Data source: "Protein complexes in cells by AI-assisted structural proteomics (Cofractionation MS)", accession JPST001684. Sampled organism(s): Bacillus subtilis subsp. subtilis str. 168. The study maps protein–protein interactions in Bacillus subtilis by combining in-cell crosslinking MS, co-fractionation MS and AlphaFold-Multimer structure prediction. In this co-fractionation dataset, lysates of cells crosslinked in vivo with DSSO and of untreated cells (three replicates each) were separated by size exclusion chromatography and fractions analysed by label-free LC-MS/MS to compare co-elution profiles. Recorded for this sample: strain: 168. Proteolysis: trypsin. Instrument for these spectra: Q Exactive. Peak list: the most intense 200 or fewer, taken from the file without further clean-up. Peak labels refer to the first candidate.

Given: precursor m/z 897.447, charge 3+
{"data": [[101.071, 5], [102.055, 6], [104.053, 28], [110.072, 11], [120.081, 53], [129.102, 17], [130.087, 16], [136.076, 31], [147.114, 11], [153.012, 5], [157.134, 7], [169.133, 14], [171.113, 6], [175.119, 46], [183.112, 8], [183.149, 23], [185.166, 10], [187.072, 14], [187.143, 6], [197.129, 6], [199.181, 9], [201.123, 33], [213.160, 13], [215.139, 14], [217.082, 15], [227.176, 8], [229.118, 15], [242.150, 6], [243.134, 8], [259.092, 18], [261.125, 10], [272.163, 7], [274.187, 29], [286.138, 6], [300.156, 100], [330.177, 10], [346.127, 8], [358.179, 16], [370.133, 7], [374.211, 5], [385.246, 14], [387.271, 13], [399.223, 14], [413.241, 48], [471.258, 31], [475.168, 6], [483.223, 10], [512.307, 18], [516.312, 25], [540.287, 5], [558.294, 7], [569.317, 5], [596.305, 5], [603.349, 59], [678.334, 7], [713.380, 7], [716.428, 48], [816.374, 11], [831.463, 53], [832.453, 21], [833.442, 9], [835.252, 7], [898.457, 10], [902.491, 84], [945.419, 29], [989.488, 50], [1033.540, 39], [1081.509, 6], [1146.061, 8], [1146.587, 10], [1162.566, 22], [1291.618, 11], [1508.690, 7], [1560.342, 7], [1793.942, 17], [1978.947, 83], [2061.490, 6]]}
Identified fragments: 175.119 [y1], 274.187 [y2], 387.271 [y3], 516.312 [y4], 603.349 [y5], 716.428 [y6], 831.463 [y7], 902.491 [y8], 1033.540 [y9], 1162.566 [y10], 1291.618 [y11], 989.488 [y17^2+], 187.072 [b2], 300.156 [b3], 413.241 [b4], 512.307 [b5], 713.380 [b7], 1081.509 [y19-NH3^2+], 272.163 [a3], 385.246 [a4], 183.112 [IS-H2O internal], 185.166 [IV-CO internal], 199.181 [II-CO internal], 201.123 [IS internal], 213.160 [IV internal], 215.139 [EI-CO internal], 217.082 [SE internal], 227.176 [II internal], 229.118 [DI internal], 243.134 [EI internal], 259.092 [EE internal], 261.125 [PY internal], 346.127 [SEE internal], 471.258 [PPYI internal], 475.168 [SEEE internal], 558.294 [PPYIS internal], 102.055 [immonium E], 104.053 [immonium M], 136.076 [immonium Y]
Best hit: ADIIVSNPPYISEEEMADLSEIVR
Probability: 99%
Other contenders: n/a
Formula: C117H188N28O42S
Bond coverage: 16 of 23
Source protein: Release factor glutamine methyltransferase (prmC, P45873)
Order not shown by the fragments: A1-D2, S6-N7, P8-E13